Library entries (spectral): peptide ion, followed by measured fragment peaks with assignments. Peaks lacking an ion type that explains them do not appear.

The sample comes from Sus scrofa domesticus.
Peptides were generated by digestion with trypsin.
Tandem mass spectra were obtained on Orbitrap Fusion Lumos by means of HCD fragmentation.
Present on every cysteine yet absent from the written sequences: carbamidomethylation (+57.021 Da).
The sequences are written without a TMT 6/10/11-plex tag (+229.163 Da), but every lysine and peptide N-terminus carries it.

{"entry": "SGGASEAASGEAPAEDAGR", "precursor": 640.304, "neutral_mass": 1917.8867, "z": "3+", "productMz": [141.102, 145.061, 158.092, 159.076, 169.097, 175.119, 187.071, 199.071, 201.087, 217.082, 230.170, 258.108, 274.103, 286.154, 298.139, 303.177, 317.202, 358.171, 374.223, 401.177, 413.166, 418.204, 431.246, 474.287, 502.282, 547.246, 561.319, 571.303, 589.314, 618.283, 690.361, 698.309, 700.346, 715.335, 718.356, 761.398, 771.382, 786.372, 789.393, 832.434, 860.430, 915.415, 947.460, 972.435, 1004.479, 1059.466, 1130.501, 1133.526], "ab": [50, 46, 69, 37, 73, 112, 86, 97, 48, 39, 186, 45, 74, 56, 58, 488, 39, 119, 33, 38, 107, 126, 92, 78, 371, 103, 60, 294, 289, 219, 209, 62, 87, 802, 1000, 91, 43, 246, 460, 52, 179, 97, 43, 155, 37, 186, 47, 48], "assignment": ["int. AP-28", "int. SG", "y1-17", "int. AS", "int. AP", "y1", "int. GE", "int. SE-18", "int. EA", "int. SE", "cleaved tag", "int. GEA", "int. SGE", "y3-17", "int. EAP", "y3", "b1", "y7^2+", "b2", "y4-17", "int. PAED", "y4", "b3", "a4", "b4", "y5", "a5", "b5-18", "b5", "y6", "a6", "y7-17", "b6-18", "y7", "b6", "a7", "b7-18", "y8", "b7", "a8", "b8", "y9", "b9", "y10", "b10", "y11", "y12", "b11"]}
Probability: 99%

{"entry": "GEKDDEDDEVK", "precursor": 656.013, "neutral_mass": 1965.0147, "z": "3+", "productMz": [230.170, 287.191, 376.276, 388.239, 416.234, 444.763, 475.344, 502.277, 586.376, 604.386, 624.310, 681.824, 719.413, 746.345, 746.847, 834.439, 963.480, 1078.506], "ab": [1000, 55, 465, 62, 97, 229, 187, 400, 59, 283, 153, 337, 179, 160, 200, 50, 132, 90], "assignment": ["cleaved tag", "b1", "y1", "a2", "b2", "b4^2+", "y2", "b5^2+", "y3-18", "y3", "b7^2+", "b8^2+", "y4", "b9^2+", "b9^2+ isotope", "y5", "y6", "y7"]}
Probability: 99%

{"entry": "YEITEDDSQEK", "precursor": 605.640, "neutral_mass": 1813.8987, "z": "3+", "productMz": [136.076, 230.170, 308.187, 365.239, 376.276, 393.234, 487.308, 494.282, 505.319, 522.277, 607.366, 616.351, 633.378, 635.360, 718.397, 720.409, 736.408, 865.450, 980.477, 1095.505], "ab": [111, 1000, 42, 59, 559, 111, 69, 74, 290, 548, 84, 143, 72, 230, 118, 39, 133, 48, 54, 73], "assignment": ["Imm-Y", "cleaved tag", "y3-18^2+", "a1", "y1", "b1", "y2-18", "a2", "y2", "b2", "a3", "y3-17", "y3", "b3", "b4-18", "y4", "b4", "b5", "b6", "b7"]}
Probability: 99%

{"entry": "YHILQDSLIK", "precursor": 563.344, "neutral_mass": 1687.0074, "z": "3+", "productMz": [110.071, 136.076, 230.170, 242.150, 244.092, 265.650, 313.114, 322.192, 331.124, 357.177, 365.239, 376.276, 378.734, 393.234, 442.763, 489.360, 500.277, 502.298, 530.292, 534.788, 602.444, 615.382, 643.377, 689.476, 756.461, 804.503, 915.533, 932.560, 999.546], "ab": [73, 29, 325, 31, 38, 112, 29, 67, 19, 18, 71, 535, 29, 272, 33, 333, 55, 173, 1000, 19, 79, 73, 259, 148, 100, 100, 31, 33, 18], "assignment": ["Imm-H", "Imm-Y", "cleaved tag", "int. LQ", "int. QD", "b2^2+", "int. QDS-18", "b3^2+", "int. QDS", "int. LQD", "a1", "y1", "b4^2+", "b1", "b5^2+", "y2", "b6^2+", "a2", "b2", "b7-18^2+", "y3", "a3", "b3", "y4", "b4", "y5", "y6-17", "y6", "b6"]}
Probability: 99%

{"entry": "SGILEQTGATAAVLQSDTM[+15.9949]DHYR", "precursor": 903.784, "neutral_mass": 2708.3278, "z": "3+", "productMz": [110.071, 136.075, 155.081, 159.076, 173.092, 175.119, 212.102, 226.118, 230.113, 230.170, 242.149, 243.134, 244.129, 253.093, 301.129, 317.202, 321.155, 338.182, 374.223, 458.214, 459.313, 475.241, 487.307, 572.397, 590.267, 600.391, 673.304, 701.438, 729.434, 774.352, 829.497, 857.492, 889.377, 958.539, 976.409, 997.551, 1015.560, 1086.596, 1104.467, 1169.635, 1217.551, 1316.620, 1387.656], "ab": [74, 54, 52, 58, 86, 214, 194, 69, 141, 429, 54, 58, 63, 59, 57, 84, 54, 101, 163, 91, 250, 814, 806, 68, 68, 1000, 52, 135, 955, 261, 87, 551, 56, 159, 210, 54, 170, 127, 166, 63, 201, 72, 52], "assignment": ["Imm-H", "Imm-Y", "int. AT-18", "int. TG", "int. AT", "y1", "int. QT-18", "int. ATA-18", "int. QT", "cleaved tag", "int. LQ", "int. LE", "int. ATA", "int. DH", "int. HY", "b1", "y2-17", "y2", "b2", "y3-17", "a3", "y3", "b3", "a4", "y4", "b4", "y5-64", "a5", "b5", "y6-64", "a6", "b6", "y7-64", "b7", "y8-64", "b8-18", "b8", "b9", "y9-64", "b10-18", "y10-64", "y11-64", "y12-64"]}
Probability: 99%